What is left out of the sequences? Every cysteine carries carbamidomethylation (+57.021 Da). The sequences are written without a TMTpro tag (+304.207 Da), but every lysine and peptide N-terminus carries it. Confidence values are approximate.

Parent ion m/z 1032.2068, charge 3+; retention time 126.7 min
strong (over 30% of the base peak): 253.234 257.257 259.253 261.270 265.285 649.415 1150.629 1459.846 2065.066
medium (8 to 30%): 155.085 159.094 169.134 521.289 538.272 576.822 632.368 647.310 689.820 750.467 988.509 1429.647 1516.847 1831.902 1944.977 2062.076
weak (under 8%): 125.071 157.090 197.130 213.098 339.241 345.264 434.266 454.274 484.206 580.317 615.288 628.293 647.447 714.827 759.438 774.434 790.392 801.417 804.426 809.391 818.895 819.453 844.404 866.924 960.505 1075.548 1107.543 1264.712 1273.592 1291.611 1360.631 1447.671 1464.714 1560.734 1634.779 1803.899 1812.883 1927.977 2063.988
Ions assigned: imm. W 159.094, b2 521.289, y9(2+) 632.368, y3 649.415, y4 750.467, a6 960.505, b6 988.509, b7 1075.548, y8 1150.629, b9-H2O 1273.592, b9 1291.611, b10-H2O 1360.631, b11-H2O 1447.671, y11 1459.846, y12 1516.847, b12-H2O 1560.734, a15 1803.899, b15 1831.902, b16 1944.977
Peptide call: ESPPSWSTDSSLGPVLPESSTPTK
Probability correct: 0.90
Formula: C124[13C]14H218N28[15N]4O47
Precursor error: -0.6 ppm
Cleavages seen: 10 of 23
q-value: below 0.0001
Precursor neutral mass: 3093.599 Da
Residues whose order the peaks leave open: E1-S2, P3-W6, T8-D9, S10-L12, P14-V15, P17-S20, P22-K24

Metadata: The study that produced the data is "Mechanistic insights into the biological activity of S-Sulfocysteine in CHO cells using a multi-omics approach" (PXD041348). Organism(s): Cricetulus griseus. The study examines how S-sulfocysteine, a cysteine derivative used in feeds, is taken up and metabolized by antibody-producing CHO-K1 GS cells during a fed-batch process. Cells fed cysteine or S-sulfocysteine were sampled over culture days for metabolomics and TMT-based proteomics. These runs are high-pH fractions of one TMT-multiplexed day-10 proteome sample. Experimental condition: run type: fraction series; strain: CHO-K1 GS; material: cells; extract: tryptic peptides, high pH reversed-phase fraction; fraction: fraction 3. The protease here was trypsin. Mass spectrometer used: timsTOF Pro.